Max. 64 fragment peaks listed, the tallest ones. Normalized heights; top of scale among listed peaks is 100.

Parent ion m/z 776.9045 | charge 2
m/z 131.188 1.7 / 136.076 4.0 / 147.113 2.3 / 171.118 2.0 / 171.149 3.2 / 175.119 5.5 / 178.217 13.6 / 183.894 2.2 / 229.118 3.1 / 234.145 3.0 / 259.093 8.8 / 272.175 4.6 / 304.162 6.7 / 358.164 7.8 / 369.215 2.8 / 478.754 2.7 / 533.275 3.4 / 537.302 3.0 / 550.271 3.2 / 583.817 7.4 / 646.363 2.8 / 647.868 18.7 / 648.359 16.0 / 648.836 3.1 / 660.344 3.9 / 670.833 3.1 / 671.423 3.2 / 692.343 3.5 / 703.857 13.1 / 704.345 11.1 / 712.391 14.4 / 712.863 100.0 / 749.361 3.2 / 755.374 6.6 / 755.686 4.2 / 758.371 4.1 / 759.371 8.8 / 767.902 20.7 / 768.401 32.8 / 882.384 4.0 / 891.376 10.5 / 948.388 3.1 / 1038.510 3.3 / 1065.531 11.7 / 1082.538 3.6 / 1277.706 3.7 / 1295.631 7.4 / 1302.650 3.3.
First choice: EEVLPYERPALSK, carrying a sodium ion in place of a proton (+21.982 Da) at an undetermined site, 90%
Peak identities:
147.113	y_1
234.145	y_2
671.423	y_6
647.868	y_11++
712.391	y_12++
259.093	b_2
358.164	b_3
882.384	b_7
1038.510	b_8
660.344	b_11++
703.857	b_12++
1065.531	y_9-NH3
533.275	y_9-NH3++
1277.706	y_11-NH3
1302.650	b_11-NH3
767.902	precursor-H2O++
768.401	precursor-NH3++
369.215	internal PALS
136.076	imm(Y)

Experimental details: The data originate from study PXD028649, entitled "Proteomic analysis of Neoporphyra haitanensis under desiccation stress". Taxonomy: Pyropia haitanensis. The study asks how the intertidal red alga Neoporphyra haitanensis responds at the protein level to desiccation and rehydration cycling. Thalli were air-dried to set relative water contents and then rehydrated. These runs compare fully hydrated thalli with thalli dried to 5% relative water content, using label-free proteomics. Conditions of this sample: material: thalli; treatment: hydrated (control). Digestion enzyme: trypsin. Fragment spectra were generated by HCD and measured on Orbitrap Fusion Lumos.